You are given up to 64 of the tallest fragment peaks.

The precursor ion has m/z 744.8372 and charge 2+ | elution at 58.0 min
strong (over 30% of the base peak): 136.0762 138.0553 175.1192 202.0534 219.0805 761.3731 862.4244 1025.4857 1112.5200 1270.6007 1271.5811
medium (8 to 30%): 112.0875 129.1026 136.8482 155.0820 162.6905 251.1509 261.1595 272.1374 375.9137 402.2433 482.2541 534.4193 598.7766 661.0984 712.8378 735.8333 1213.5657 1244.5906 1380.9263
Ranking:
1. AM(ox)GTSYTETELNR | very strong
Modified residues: oxidation on M2
Monoisotopic mass: 1487.6562 Da
Precursor mass error: +2.4 ppm
Matched intensity: 63%
Cleavages seen: 8 of 12
Order taken from the database: A1-M2, E8-E10, L11-N12
Ions assigned: 112.0875 imm(R-NH3); 136.0762 imm(Y); 155.0820 b2-CH4SO; 175.1192 y1; 219.0805 b2; 272.1374 y2-NH3; 402.2433 y3; 598.7766 y10-NH3++; 712.8378 p-CH4SO++; 735.8333 p-H2O++; 761.3731 y6; 862.4244 y7; 1025.4857 y8; 1112.5200 y9; 1213.5657 y10; 1270.6007 y11

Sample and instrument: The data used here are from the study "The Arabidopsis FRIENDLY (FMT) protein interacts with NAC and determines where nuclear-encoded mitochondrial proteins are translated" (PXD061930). In terms of species, the sample is from Arabidopsis thaliana. The study asks which proteins are near the Arabidopsis FRIENDLY (FMT) protein during translation, using TurboID proximity labelling. Seedlings expressing Turbo-FMT or the Turbo-YFP control were labelled with biotin, with or without prior cycloheximide to block translation. Biotinylated proteins were purified and identified by LC-MS/MS. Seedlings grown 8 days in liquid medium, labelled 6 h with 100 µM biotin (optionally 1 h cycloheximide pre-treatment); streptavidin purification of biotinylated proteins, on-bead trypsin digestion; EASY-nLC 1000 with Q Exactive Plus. Conditions of this sample: material: seedlings; time: 8 days growth, 6 h biotin labelling; medium: liquid medium; extract: streptavidin-purified biotinylated proteins, on-bead trypsin digest. The peptides result from digestion with trypsin. The spectra were recorded on Q Exactive Plus.